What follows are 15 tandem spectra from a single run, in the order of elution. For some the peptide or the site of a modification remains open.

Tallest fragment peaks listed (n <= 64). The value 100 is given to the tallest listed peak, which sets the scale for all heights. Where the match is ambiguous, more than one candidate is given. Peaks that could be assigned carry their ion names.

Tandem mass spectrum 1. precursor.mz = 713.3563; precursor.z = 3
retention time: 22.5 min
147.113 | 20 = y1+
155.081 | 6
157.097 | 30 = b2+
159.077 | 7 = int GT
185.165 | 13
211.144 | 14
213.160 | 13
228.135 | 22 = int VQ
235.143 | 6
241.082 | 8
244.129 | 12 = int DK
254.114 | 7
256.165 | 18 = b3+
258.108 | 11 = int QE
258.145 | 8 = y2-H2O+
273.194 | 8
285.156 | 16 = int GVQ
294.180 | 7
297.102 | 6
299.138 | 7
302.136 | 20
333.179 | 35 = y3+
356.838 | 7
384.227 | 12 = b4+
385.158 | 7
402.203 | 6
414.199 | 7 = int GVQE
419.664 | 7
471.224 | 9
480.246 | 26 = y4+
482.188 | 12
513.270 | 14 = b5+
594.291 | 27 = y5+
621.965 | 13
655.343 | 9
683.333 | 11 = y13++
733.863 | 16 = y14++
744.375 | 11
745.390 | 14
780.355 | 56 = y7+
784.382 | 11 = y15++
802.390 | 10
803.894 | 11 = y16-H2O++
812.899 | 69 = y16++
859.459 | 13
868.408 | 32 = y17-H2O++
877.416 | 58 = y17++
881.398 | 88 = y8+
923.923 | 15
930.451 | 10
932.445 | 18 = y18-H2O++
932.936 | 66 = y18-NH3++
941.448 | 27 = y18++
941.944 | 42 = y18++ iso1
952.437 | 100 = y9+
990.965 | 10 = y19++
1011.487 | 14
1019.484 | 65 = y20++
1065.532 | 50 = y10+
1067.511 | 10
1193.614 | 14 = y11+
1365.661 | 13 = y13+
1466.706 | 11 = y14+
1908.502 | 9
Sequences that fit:
* VGVQEGTTGDKLATGENFGEK selected as M+1, firm, 99%

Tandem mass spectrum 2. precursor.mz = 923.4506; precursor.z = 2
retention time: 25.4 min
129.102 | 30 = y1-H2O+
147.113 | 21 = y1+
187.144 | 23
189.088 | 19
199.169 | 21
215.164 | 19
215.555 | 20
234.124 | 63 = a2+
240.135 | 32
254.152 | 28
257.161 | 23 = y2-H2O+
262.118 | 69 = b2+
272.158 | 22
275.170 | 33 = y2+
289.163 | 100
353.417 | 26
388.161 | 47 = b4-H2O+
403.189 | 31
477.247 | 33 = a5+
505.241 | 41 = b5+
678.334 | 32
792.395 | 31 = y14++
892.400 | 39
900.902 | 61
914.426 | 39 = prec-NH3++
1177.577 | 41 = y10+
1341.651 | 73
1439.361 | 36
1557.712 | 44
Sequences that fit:
* NFSGVYC[Carbamidomethyl]ATKEEALQK selected as M+1, good, 90%

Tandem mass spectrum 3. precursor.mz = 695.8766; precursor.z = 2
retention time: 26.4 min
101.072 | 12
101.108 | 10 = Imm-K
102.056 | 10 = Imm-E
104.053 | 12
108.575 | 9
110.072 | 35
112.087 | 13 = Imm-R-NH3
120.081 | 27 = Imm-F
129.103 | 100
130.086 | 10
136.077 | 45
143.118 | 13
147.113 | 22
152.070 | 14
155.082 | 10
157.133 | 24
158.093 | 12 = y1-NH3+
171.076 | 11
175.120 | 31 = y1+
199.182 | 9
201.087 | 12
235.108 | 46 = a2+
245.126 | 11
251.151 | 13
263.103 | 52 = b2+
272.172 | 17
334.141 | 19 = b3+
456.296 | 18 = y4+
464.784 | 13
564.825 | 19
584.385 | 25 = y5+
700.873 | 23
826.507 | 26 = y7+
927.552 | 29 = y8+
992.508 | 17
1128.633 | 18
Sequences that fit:
* DFAETEIKPIAR selected as M+1, firm, 99%

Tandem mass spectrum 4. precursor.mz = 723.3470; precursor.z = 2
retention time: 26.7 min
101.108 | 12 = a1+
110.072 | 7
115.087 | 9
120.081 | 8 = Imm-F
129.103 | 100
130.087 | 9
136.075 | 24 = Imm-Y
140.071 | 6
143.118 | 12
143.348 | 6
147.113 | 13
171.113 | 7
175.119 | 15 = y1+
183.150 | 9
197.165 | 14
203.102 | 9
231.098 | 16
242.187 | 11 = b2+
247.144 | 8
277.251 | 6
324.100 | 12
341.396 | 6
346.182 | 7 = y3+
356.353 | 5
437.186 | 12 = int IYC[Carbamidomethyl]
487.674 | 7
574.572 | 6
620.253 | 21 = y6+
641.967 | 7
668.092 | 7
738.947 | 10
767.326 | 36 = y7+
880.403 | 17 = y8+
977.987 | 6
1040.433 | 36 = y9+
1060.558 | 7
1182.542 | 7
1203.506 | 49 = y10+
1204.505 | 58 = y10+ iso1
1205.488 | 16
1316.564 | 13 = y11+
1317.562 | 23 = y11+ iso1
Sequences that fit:
* KIYC[Carbamidomethyl]LFGC[Carbamidomethyl]GGNR selected as M+1, firm, 99%

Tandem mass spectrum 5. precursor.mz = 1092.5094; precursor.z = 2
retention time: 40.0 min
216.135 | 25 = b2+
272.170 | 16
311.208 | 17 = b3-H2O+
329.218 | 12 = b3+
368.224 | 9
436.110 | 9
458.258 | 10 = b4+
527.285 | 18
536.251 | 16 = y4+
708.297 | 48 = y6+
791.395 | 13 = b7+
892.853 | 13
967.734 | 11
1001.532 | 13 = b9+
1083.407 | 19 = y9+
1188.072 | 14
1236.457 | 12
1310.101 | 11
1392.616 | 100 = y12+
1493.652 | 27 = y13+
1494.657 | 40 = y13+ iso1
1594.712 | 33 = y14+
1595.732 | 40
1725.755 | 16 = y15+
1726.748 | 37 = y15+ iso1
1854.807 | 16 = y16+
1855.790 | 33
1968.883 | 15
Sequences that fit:
* SKIEMTTPLVEMDGDEMTR selected as M+1, firm, 99%

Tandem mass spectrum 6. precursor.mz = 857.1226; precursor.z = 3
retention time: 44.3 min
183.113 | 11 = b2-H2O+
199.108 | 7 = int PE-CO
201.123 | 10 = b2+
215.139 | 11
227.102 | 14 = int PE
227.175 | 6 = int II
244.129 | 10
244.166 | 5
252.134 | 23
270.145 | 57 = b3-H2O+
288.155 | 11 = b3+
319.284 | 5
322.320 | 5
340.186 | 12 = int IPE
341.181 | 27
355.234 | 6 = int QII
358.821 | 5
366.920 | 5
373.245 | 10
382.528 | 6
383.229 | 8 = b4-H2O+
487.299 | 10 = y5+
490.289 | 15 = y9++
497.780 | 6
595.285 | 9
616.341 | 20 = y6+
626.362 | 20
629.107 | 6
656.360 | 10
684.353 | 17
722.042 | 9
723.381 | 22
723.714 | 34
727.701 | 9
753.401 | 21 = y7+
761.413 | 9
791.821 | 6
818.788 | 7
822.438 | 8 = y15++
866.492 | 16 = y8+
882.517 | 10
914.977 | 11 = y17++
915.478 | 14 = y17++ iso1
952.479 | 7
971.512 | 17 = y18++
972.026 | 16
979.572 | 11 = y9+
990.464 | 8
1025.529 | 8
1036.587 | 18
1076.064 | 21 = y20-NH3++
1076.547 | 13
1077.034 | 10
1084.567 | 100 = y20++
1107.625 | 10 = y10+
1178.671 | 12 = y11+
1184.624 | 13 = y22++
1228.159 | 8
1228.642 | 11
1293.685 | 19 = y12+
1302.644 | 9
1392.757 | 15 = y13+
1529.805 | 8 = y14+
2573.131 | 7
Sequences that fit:
* ISSIPEINANHVDAQIIHEAAIGR selected as M+1, firm, 99%

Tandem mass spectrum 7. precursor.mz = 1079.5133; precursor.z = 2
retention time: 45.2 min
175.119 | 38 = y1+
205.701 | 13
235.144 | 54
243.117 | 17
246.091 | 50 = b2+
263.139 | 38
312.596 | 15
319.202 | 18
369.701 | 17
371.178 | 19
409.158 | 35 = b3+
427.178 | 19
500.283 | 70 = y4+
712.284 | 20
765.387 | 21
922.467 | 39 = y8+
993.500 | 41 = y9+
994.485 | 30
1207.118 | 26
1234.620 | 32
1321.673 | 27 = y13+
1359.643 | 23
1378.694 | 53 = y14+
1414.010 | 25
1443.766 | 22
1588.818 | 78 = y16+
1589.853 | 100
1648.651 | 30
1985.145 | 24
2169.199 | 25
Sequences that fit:
* MNYC[Carbamidomethyl]PLGSGALAGTTYPLDR selected as M+1, firm, 99%

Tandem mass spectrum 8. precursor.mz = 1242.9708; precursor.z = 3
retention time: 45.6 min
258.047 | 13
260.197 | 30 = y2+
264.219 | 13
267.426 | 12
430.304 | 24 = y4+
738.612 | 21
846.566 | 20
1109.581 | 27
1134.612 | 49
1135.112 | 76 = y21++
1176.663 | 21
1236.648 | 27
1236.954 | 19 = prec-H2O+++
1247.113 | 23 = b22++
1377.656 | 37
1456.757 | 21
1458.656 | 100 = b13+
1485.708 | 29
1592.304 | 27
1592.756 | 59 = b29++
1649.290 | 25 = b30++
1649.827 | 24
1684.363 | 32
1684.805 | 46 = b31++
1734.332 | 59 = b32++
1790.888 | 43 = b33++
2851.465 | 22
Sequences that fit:
* TVAENIEGC[Carbamidomethyl]VNRDPEVIRPVEN[Deamidated]PYSETGGIAVLK, tentative, 40%
* TVAEN[Deamidated]IEGC[Carbamidomethyl]VNRDPEVIRPVENPYSETGGIAVLK, speculative, 10%
The doubt is over which residue is modified.

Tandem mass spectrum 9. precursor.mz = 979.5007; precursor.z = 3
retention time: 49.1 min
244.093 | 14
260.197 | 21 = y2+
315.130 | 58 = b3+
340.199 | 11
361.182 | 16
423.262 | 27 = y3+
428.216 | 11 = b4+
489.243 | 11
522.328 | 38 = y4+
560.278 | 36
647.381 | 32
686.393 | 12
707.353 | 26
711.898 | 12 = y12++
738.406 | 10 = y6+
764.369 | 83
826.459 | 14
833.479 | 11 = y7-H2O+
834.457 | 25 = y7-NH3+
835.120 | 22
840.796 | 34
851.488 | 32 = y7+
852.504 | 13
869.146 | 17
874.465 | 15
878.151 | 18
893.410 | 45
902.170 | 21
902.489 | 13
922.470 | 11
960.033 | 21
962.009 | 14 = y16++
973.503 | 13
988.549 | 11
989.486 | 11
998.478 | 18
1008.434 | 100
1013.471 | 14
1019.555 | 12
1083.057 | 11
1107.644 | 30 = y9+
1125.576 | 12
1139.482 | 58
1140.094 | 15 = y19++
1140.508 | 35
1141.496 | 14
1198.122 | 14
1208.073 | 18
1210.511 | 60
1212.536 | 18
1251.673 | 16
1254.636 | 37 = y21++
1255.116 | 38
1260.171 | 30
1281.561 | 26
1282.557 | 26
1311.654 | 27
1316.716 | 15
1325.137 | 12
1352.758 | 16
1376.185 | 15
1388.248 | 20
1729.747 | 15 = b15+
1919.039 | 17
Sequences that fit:
* ANELNDDQLKDQESEVQKLTDVYIK selected as M+1, tentative, 60%
* ANELN[Deamidated]DDQLKDQESEVQKLTDVYIK, speculative, 25%
Deamidation and a 13C precursor both add about 1 Da.

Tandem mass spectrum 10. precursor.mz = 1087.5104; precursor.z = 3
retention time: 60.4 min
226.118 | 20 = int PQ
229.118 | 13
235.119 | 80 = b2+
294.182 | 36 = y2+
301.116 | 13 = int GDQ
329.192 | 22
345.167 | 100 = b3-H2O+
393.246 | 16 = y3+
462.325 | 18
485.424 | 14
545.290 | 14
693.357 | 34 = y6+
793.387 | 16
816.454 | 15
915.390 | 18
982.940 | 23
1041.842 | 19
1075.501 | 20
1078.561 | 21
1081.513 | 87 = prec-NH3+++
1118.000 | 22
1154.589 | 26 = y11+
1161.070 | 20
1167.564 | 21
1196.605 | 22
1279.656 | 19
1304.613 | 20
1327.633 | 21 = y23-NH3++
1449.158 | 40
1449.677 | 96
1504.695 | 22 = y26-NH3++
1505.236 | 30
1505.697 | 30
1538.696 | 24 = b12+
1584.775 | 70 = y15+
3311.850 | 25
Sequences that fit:
* HPQPETYYFLFDHPEGFGASFVGDQVFK selected as M+1, good, 90%

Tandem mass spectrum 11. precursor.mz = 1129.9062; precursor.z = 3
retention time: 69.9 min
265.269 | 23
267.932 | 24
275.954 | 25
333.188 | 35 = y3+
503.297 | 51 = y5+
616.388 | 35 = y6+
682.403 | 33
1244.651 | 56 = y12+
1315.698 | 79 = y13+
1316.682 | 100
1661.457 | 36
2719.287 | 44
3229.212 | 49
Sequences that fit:
* SSHPYC[Carbamidomethyl]LGGIGVTGTLAAN[Deamidated]TIADEADVVIAVGTR selected as M+1, tentative, 45%
* SSHPYC[Carbamidomethyl]LGGIGVTGTLAANTIADEADVVIAVGTR selected as M+2, speculative, 15%
Deamidation and a 13C precursor both add about 1 Da.

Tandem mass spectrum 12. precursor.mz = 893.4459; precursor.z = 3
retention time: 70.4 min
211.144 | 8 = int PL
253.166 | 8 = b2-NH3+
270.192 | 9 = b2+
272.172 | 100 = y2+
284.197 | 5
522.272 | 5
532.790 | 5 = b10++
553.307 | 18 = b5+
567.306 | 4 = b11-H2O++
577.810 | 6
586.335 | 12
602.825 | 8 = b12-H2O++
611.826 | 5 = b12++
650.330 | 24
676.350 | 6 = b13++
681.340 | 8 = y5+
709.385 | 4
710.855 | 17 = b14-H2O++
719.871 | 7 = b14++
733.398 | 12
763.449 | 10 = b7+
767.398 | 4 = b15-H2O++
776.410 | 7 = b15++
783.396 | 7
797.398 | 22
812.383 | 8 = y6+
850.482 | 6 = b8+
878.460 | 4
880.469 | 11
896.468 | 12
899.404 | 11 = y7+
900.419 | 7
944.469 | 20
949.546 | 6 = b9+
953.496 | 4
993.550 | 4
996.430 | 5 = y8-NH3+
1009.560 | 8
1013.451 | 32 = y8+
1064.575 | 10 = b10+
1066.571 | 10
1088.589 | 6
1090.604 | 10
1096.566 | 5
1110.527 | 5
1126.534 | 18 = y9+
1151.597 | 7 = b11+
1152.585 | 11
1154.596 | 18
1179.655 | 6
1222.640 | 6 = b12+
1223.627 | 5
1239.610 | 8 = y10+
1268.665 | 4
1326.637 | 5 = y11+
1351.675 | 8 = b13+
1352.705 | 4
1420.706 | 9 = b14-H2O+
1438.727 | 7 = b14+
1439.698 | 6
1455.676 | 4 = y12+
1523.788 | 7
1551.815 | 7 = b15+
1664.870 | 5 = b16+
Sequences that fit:
* IRPGEPLSVDSAESLINSMFFDPR selected as M+1, firm, 99%

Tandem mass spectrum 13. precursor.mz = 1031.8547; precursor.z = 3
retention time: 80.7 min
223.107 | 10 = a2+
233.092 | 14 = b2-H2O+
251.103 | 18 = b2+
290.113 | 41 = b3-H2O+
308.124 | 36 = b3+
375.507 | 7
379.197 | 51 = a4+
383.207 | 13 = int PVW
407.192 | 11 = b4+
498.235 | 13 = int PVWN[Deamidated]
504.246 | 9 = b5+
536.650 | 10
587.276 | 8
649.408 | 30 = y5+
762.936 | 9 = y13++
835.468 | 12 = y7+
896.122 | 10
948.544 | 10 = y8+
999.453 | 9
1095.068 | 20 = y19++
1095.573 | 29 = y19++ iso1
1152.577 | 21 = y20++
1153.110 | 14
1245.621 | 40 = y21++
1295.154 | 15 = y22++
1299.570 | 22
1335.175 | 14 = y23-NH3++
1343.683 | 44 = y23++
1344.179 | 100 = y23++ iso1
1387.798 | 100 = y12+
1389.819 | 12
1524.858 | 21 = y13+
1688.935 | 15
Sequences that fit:
* YSGVPVWN[Deamidated]GLTDDYHPTQILADFLTLR selected as M+1, good, 90%

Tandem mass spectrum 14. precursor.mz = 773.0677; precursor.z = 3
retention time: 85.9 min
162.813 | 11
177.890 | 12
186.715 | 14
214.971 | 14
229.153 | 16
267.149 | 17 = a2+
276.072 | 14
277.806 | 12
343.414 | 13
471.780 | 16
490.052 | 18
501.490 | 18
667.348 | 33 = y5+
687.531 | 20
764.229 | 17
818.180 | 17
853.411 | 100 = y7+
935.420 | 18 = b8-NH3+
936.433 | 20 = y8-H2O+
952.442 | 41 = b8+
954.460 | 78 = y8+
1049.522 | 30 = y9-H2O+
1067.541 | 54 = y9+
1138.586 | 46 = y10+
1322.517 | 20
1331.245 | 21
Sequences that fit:
* FFENTLAEIIALTGEYSELR selected as M+1, good, 90%

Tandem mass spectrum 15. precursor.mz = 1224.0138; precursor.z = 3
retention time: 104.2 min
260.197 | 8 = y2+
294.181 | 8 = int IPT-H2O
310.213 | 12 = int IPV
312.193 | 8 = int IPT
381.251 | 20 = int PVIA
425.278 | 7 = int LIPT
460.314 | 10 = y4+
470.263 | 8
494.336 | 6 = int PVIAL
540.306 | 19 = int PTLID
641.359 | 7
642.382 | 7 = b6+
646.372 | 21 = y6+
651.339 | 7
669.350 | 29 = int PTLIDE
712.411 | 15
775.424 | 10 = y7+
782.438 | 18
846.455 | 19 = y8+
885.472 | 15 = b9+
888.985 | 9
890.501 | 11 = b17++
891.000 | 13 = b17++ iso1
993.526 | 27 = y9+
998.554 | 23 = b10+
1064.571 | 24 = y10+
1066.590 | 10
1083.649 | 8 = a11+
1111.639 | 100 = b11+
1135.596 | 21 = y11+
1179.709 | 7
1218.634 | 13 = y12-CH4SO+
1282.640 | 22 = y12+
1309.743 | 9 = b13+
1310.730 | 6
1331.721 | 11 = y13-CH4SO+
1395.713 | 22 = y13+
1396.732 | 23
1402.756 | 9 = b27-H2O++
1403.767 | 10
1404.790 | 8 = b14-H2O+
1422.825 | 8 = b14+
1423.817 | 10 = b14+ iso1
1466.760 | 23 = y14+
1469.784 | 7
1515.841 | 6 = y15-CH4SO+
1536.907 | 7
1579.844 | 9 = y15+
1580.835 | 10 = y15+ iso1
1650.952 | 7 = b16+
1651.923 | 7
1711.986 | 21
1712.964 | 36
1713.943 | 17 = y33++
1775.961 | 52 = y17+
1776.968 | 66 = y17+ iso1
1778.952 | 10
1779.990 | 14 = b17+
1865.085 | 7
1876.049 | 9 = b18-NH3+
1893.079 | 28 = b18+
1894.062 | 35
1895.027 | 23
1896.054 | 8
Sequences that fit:
* LKGTEIGGELIPTLIDEIPVIALM[Oxidation]AAFAEGETVIK selected as M+2, firm, 99%

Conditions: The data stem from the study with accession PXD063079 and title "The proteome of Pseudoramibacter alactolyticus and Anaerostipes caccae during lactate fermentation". Species listed for the study: Anaerostipes caccae and Pseudoramibacter alactolyticus. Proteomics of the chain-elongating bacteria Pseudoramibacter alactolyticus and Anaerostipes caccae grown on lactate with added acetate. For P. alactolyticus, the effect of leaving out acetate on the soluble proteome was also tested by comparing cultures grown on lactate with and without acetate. Sample details: material: cells; time: mid-exponential phase. The proteins had been digested by trypsin. Spectra from Q Exactive, fragmentation method HCD.